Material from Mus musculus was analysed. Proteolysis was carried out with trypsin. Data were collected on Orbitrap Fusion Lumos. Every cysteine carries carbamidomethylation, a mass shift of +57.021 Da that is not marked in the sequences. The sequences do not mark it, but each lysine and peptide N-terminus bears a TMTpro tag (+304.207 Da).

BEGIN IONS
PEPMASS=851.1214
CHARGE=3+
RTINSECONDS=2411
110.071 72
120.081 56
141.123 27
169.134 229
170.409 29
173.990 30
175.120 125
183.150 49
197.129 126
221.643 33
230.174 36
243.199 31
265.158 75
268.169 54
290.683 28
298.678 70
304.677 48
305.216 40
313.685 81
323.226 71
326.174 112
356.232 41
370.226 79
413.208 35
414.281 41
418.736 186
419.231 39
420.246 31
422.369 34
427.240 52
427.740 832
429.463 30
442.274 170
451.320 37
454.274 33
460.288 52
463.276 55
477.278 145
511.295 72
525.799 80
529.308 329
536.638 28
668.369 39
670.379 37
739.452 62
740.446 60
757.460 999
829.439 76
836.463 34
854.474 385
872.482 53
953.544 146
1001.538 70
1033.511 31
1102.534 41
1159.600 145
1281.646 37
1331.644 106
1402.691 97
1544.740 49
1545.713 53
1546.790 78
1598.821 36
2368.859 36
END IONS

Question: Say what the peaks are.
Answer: 110.07 -> imm(H), 169.13 -> internal-VP-CO, 175.12 -> y1, 197.13 -> internal-VP, 221.64 -> b1²⁺, 265.16 -> b2²⁺, 268.17 -> internal-PVA, 304.68 -> b3-H2O²⁺, 305.22 -> intact tag, 313.69 -> b3²⁺, 326.17 -> internal-PLD, 370.23 -> b4²⁺, 413.21 -> internal-SPLD, 414.28 -> a1, 418.74 -> b5-H2O²⁺, 427.74 -> b5²⁺, 442.27 -> b1, 460.29 -> y4, 477.28 -> b6²⁺, 511.30 -> b2-H2O, 525.80 -> b7²⁺, 529.31 -> b2, 739.45 -> b4, 740.45 -> y7-NH3, 757.46 -> y7, 836.46 -> b5-H2O, 854.47 -> b5, 872.48 -> y8, 953.54 -> b6, 1001.54 -> y9, 1159.60 -> y11, 1331.64 -> y13, 1402.69 -> y14, 1598.82 -> y16

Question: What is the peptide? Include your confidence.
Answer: HSPLDVPVAGDGTEDPSLTALR, probability 99%

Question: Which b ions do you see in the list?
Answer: b1, b2, b3, b4, b5, b6 and b7.

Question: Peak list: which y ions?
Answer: y1, y4, y7, y8, y9, y11, y13, y14 and y16.

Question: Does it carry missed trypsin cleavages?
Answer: No missed cleavages.